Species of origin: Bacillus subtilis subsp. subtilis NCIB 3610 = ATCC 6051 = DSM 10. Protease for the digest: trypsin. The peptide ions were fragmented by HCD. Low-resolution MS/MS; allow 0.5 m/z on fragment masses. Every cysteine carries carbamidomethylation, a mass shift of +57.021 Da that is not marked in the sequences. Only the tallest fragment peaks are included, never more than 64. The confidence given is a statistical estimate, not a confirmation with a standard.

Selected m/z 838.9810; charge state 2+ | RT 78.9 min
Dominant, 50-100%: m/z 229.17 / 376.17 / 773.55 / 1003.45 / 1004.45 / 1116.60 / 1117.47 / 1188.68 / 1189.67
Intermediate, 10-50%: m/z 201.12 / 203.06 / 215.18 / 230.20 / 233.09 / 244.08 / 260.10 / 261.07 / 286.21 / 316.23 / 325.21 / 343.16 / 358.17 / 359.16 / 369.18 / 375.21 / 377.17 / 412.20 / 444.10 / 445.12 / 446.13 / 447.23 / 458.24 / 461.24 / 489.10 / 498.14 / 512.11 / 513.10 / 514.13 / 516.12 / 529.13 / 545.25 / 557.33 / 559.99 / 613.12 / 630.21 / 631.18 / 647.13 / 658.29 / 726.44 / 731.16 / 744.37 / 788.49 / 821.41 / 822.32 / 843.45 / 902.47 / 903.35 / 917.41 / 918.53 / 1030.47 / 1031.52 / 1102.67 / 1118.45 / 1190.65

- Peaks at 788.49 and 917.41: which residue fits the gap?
  The residue matching the gap of 128.92 is glutamate (E), residue mass 129.04.

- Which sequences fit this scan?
  LDFLSALEQTISLVK (high)

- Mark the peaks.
  a2 201.12, b2 229.17, b3-H2O 358.17, b3 376.17, b3 M+1 377.17, y4 446.13, a4 461.24, b4 489.10, b6 647.13, y7 788.49, y8 917.41, y9 1030.47, y11 1188.68